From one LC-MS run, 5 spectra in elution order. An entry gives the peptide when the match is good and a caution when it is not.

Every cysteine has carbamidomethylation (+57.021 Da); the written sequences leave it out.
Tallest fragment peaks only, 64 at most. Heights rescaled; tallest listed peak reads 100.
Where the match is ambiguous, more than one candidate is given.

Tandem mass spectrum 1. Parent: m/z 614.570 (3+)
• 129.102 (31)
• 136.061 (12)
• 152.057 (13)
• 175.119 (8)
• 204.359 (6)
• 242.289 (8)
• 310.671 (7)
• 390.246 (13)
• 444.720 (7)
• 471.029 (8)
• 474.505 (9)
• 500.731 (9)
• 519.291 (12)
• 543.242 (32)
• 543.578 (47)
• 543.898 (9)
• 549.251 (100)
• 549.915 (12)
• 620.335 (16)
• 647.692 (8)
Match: KAQTNDS(ph)DS(ph)DTESKR (prob. 45%); alternatively KAQT(ph)NDS(ph)DSDTESKR (prob. 25%); alternatively KAQT(ph)NDSDS(ph)DTESKR (prob. 15%)
Same sequence; the site is what is uncertain.
Fragment matches for the first candidate:
• 129.102 (31) none
• 136.061 (12) none
• 152.057 (13) none
• 175.119 (8) y1
• 204.359 (6) none
• 242.289 (8) none
• 310.671 (7) y5 2+
• 390.246 (13) y3
• 444.720 (7) none
• 471.029 (8) none
• 474.505 (9) none
• 500.731 (9) none
• 519.291 (12) y4
• 543.242 (32) none
• 543.578 (47) none
• 543.898 (9) none
• 549.251 (100) none
• 549.915 (12) none
• 620.335 (16) y5
• 647.692 (8) none

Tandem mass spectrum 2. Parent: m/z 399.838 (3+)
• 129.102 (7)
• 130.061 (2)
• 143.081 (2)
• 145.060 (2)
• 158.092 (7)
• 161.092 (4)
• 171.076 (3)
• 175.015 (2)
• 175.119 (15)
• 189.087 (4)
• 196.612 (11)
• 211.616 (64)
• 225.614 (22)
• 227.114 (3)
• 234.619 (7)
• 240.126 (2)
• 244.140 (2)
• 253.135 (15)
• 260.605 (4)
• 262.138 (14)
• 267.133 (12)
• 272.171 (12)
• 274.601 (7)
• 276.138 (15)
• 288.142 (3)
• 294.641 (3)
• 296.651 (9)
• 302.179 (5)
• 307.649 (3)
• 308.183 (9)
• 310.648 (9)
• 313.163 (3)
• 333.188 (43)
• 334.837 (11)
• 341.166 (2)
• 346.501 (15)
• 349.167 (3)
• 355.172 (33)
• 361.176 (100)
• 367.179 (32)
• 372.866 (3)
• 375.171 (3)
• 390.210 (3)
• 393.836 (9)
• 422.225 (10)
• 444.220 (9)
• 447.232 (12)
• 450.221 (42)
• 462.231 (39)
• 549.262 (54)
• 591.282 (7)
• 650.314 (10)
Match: SRS(ph)HTSEGTR (prob. 95%)
Backbone bonds with an ion: 6 of 9
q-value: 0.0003
Fragment matches:
• 129.102 (7) none
• 130.061 (2) none
• 143.081 (2) none
• 145.060 (2) none
• 158.092 (7) y1-NH3
• 161.092 (4) int. TS-CO
• 171.076 (3) int. TS-H2O
• 175.015 (2) none
• 175.119 (15) y1
• 189.087 (4) int. TS
• 196.612 (11) none
• 211.616 (64) none
• 225.614 (22) b4-H3PO4 2+
• 227.114 (3) b2-NH3
• 234.619 (7) none
• 240.126 (2) none
• 244.140 (2) b2
• 253.135 (15) none
• 260.605 (4) none
• 262.138 (14) none
• 267.133 (12) none
• 272.171 (12) none
• 274.601 (7) b4 2+
• 276.138 (15) b5-H3PO4 2+
• 288.142 (3) none
• 294.641 (3) none
• 296.651 (9) none
• 302.179 (5) none
• 307.649 (3) none
• 308.183 (9) none
• 310.648 (9) none
• 313.163 (3) b3-H3PO4
• 333.188 (43) y3
• 334.837 (11) none
• 341.166 (2) none
• 346.501 (15) none
• 349.167 (3) none
• 355.172 (33) none
• 361.176 (100) none
• 367.179 (32) precursor-H3PO4 3+
• 372.866 (3) none
• 375.171 (3) none
• 390.210 (3) none
• 393.836 (9) precursor-H2O 3+
• 422.225 (10) none
• 444.220 (9) y4-H2O
• 447.232 (12) none
• 450.221 (42) b4-H3PO4
• 462.231 (39) y4
• 549.262 (54) y5
• 591.282 (7) none
• 650.314 (10) y6

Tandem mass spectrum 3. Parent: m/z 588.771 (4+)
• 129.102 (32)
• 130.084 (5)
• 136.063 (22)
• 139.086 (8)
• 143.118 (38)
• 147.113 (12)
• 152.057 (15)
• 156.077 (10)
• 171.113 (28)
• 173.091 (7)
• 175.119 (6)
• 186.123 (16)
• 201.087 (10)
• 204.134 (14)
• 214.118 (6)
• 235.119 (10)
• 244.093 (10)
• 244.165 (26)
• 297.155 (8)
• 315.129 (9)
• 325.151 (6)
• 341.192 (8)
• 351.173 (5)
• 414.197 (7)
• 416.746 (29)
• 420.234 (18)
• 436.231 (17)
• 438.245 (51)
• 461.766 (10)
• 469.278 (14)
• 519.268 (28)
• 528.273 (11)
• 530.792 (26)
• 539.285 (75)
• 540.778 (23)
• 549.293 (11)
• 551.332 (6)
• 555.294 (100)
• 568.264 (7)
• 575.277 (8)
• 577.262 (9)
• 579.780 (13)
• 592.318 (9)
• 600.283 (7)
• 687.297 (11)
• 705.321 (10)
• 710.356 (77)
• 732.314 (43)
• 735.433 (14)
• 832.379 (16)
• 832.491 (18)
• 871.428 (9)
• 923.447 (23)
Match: VAENVADKNEEPSS(ph)NHIPHGK (prob. 85%); alternatively VAENVADKNEEPS(ph)SNHIPHGK (prob. 15%)
Same sequence; the site is what is uncertain.
Backbone bonds with an ion: 8 of 20
Fragment matches for the first candidate:
• 129.102 (32) y1-H2O
• 130.084 (5) none
• 136.063 (22) none
• 139.086 (8) none
• 143.118 (38) a2
• 147.113 (12) y1
• 152.057 (15) none
• 156.077 (10) none
• 171.113 (28) b2
• 173.091 (7) none
• 175.119 (6) none
• 186.123 (16) y2-H2O
• 201.087 (10) none
• 204.134 (14) y2
• 214.118 (6) none
• 235.119 (10) none
• 244.093 (10) none
• 244.165 (26) none
• 297.155 (8) none
• 315.129 (9) int. AEN
• 325.151 (6) none
• 341.192 (8) y3
• 351.173 (5) none
• 414.197 (7) b4
• 416.746 (29) none
• 420.234 (18) y4-H2O
• 436.231 (17) y8-H3PO4 2+
• 438.245 (51) y4
• 461.766 (10) none
• 469.278 (14) none
• 519.268 (28) none
• 528.273 (11) y10-H3PO4 2+
• 530.792 (26) none
• 539.285 (75) none
• 540.778 (23) none
• 549.293 (11) none
• 551.332 (6) y5
• 555.294 (100) none
• 568.264 (7) none
• 575.277 (8) none
• 577.262 (9) y10 2+
• 579.780 (13) none
• 592.318 (9) none
• 600.283 (7) b11 2+
• 687.297 (11) none
• 705.321 (10) none
• 710.356 (77) none
• 732.314 (43) none
• 735.433 (14) none
• 832.379 (16) none
• 832.491 (18) none
• 871.428 (9) y16-H3PO4 2+
• 923.447 (23) b9-H2O

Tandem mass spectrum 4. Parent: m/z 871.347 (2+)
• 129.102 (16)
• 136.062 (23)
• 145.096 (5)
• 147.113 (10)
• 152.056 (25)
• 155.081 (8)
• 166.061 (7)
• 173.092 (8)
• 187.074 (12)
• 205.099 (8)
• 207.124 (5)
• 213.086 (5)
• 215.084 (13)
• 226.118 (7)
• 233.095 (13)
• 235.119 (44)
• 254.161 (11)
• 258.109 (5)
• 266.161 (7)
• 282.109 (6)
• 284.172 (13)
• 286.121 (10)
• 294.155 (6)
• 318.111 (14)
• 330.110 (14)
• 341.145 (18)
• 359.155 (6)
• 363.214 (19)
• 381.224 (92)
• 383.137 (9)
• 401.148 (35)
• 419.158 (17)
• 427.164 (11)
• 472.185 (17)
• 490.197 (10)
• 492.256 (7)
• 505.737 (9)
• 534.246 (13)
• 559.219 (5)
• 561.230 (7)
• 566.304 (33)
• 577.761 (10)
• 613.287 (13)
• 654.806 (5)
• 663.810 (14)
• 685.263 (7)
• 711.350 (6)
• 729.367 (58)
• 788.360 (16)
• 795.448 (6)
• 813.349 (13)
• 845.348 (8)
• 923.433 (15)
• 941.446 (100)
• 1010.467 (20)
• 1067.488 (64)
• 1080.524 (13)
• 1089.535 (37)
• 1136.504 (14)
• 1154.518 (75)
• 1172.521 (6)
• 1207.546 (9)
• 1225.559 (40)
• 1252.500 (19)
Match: ADMTASGS(ph)PDYGQPHK (prob. 99%)
Backbone bonds with an ion: 10 of 15
Fragment matches:
• 129.102 (16) y1-H2O
• 136.062 (23) none
• 145.096 (5) int. TA-CO
• 147.113 (10) y1
• 152.056 (25) none
• 155.081 (8) int. TA-H2O
• 166.061 (7) none
• 173.092 (8) int. TA
• 187.074 (12) b2
• 205.099 (8) int. MT-CO
• 207.124 (5) int. PH-CO
• 213.086 (5) int. PD
• 215.084 (13) int. MT-H2O
• 226.118 (7) int. QP
• 233.095 (13) int. MT
• 235.119 (44) int. PH
• 254.161 (11) none
• 258.109 (5) none
• 266.161 (7) y2-H2O
• 282.109 (6) none
• 284.172 (13) y2
• 286.121 (10) none
• 294.155 (6) none
• 318.111 (14) b3
• 330.110 (14) none
• 341.145 (18) none
• 359.155 (6) none
• 363.214 (19) y3-H2O
• 381.224 (92) y3
• 383.137 (9) none
• 401.148 (35) b4-H2O
• 419.158 (17) b4
• 427.164 (11) none
• 472.185 (17) b5-H2O
• 490.197 (10) b5
• 492.256 (7) y4-NH3
• 505.737 (9) y9-H3PO4 2+
• 534.246 (13) y10-H3PO4 2+
• 559.219 (5) b6-H2O
• 561.230 (7) int. PDYGQ
• 566.304 (33) y5
• 577.761 (10) y11-H3PO4 2+
• 613.287 (13) y12-H3PO4 2+
• 654.806 (5) none
• 663.810 (14) y13-H3PO4 2+
• 685.263 (7) none
• 711.350 (6) none
• 729.367 (58) y6
• 788.360 (16) none
• 795.448 (6) none
• 813.349 (13) none
• 845.348 (8) none
• 923.433 (15) y8-H2O
• 941.446 (100) y8
• 1010.467 (20) y9-H3PO4
• 1067.488 (64) y10-H3PO4
• 1080.524 (13) none
• 1089.535 (37) none
• 1136.504 (14) none
• 1154.518 (75) y11-H3PO4
• 1172.521 (6) none
• 1207.546 (9) none
• 1225.559 (40) y12-H3PO4
• 1252.500 (19) y11

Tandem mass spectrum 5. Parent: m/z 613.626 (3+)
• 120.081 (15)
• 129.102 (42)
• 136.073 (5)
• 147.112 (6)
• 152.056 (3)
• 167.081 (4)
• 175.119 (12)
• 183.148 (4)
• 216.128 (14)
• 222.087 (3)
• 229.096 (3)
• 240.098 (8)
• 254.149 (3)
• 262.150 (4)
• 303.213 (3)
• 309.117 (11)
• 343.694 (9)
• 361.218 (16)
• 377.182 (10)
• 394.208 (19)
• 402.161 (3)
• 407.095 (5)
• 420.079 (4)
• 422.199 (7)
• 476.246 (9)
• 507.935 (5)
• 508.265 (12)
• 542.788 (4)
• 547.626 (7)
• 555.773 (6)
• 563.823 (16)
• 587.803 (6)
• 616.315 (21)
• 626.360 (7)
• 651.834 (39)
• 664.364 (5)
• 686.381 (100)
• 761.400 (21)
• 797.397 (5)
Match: QQS(ph)IAGSADSKPIDVSR (prob. 99%)
Backbone bonds with an ion: 8 of 16
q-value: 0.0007
Fragment matches:
• 120.081 (15) none
• 129.102 (42) none
• 136.073 (5) none
• 147.112 (6) none
• 152.056 (3) none
• 167.081 (4) none
• 175.119 (12) y1
• 183.148 (4) none
• 216.128 (14) none
• 222.087 (3) none
• 229.096 (3) none
• 240.098 (8) b2-NH3
• 254.149 (3) none
• 262.150 (4) y2
• 303.213 (3) none
• 309.117 (11) none
• 343.694 (9) y6 2+
• 361.218 (16) y3
• 377.182 (10) none
• 394.208 (19) none
• 402.161 (3) none
• 407.095 (5) b3-NH3
• 420.079 (4) none
• 422.199 (7) none
• 476.246 (9) y4
• 507.935 (5) none
• 508.265 (12) none
• 542.788 (4) none
• 547.626 (7) none
• 555.773 (6) none
• 563.823 (16) none
• 587.803 (6) y11 2+
• 616.315 (21) y12 2+
• 626.360 (7) none
• 651.834 (39) y13 2+
• 664.364 (5) none
• 686.381 (100) y6
• 761.400 (21) none
• 797.397 (5) none

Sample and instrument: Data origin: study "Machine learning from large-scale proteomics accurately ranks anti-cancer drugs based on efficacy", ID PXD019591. The sample derives from Homo sapiens. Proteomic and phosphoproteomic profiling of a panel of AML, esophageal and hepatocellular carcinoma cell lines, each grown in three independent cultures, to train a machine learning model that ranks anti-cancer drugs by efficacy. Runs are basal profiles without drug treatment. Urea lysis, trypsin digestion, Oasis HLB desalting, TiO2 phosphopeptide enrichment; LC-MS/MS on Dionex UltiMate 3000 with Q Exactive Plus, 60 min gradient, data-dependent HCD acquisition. Experimental condition: material: cancer cell line. Protein cleavage by trypsin. The instrument was Q Exactive Plus.